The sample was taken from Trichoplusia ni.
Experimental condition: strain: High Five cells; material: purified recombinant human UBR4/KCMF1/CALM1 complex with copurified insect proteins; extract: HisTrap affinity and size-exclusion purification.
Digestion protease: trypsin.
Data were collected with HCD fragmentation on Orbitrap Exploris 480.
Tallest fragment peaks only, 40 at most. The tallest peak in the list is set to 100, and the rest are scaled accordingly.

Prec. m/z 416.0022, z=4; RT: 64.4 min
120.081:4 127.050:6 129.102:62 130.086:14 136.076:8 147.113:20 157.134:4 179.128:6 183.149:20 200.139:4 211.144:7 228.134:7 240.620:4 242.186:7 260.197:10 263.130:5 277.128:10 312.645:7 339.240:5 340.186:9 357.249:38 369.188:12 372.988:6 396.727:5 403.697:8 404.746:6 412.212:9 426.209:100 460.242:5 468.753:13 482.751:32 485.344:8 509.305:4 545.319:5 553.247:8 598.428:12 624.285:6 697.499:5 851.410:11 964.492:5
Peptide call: (+57.02)-DSRHALNLVLKPIK
Probability correct: 0.55
Could also be: DSRH(+57.02)ALNLVLKPIK 0.15
Measured neutral mass: 1659.980 Da
Fragment annotation for the leading candidate: y1 = 147.113; y2 = 260.197; y3 = 357.249; y3++ = 179.128; y4 = 485.344; y5 = 598.428; y6 = 697.499; y13++++ = 372.988; b4 = 553.247; b4++ = 277.128; b5 = 624.285; b5++ = 312.645; b6++ = 369.188; b7 = 851.410; b7++ = 426.209; b8 = 964.492; b8++ = 482.751; y1-H2O = 129.102; y1-NH3 = 130.086; y2-H2O = 242.186; y3-H2O = 339.240; PI-CO internal = 183.149; LN-CO internal = 200.139; PI internal = 211.144; LN internal = 228.134